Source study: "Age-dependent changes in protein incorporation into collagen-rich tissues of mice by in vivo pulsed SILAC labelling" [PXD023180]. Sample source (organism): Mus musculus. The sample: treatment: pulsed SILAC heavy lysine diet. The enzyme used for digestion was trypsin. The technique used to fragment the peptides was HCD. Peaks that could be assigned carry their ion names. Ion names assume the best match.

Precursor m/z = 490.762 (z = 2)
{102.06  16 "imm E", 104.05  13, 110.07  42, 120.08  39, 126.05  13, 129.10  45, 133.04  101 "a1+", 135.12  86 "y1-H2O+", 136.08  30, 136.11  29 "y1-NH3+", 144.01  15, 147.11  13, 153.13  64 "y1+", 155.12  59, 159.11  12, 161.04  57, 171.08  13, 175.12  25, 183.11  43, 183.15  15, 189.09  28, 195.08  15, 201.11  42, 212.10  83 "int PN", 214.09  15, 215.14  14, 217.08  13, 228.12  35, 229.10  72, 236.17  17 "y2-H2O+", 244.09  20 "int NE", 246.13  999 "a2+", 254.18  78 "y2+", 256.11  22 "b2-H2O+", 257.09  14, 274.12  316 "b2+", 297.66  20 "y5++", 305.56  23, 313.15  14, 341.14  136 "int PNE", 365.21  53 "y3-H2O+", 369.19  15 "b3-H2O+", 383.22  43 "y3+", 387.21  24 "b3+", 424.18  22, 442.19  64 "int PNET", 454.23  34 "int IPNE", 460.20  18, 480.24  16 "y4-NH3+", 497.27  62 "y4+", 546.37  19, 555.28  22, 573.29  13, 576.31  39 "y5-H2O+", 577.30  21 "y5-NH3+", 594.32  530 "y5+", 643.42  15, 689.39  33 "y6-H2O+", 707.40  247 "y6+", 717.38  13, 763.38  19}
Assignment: C(+57.02)IIPNETK(+6.02) (50%) or C(+57.02)LIPNETK(+6.02) (50%)
The I/L forms fit the peaks equally well.